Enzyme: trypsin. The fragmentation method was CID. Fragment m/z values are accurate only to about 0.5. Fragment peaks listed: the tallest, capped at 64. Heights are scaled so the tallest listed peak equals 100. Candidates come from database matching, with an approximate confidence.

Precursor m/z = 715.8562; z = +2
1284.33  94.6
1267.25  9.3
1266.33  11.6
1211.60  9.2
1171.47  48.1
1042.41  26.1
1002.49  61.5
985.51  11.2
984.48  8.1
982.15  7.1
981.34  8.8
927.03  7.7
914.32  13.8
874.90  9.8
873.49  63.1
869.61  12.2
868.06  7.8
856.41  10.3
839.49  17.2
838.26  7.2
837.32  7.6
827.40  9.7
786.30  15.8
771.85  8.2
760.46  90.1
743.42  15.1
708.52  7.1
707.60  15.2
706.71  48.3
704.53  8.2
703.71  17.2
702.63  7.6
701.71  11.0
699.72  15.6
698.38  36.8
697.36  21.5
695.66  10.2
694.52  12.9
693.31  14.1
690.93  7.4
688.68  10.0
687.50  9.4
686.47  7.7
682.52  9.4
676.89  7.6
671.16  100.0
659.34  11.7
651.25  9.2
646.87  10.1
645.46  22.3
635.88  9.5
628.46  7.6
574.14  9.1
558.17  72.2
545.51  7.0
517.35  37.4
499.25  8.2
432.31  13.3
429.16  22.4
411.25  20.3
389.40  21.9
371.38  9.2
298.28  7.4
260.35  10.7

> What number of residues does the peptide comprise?
The peptide has 12 residues.

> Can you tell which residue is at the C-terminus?
K (lysine).

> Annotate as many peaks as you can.
y2 at 260.35; y3 at 389.40; y4 at 517.35; y5 at 645.46; y6 at 760.46; y7 at 873.49; y8 at 1002.49; y11++ at 659.34; b4 at 429.16; b5 at 558.17; b6 at 671.16; b7 at 786.30; b8 at 914.32; b9 at 1042.41; b10 at 1171.47; b11 at 1284.33; y4-H2O at 499.25; y5-NH3 at 628.46; y6-NH3 at 743.42; y7-NH3 at 856.41; y8-H2O at 984.48; y8-NH3 at 985.51; b3-H2O at 298.28; b4-H2O at 411.25; precursor-H2O++ at 706.71

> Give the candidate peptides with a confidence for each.
[+42.0106]-ADSLELDQQELK
Probability: 0.99

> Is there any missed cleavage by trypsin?
Count: 0.

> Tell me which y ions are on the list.
y2, y3, y4, y5, y6, y7, y8 and y11.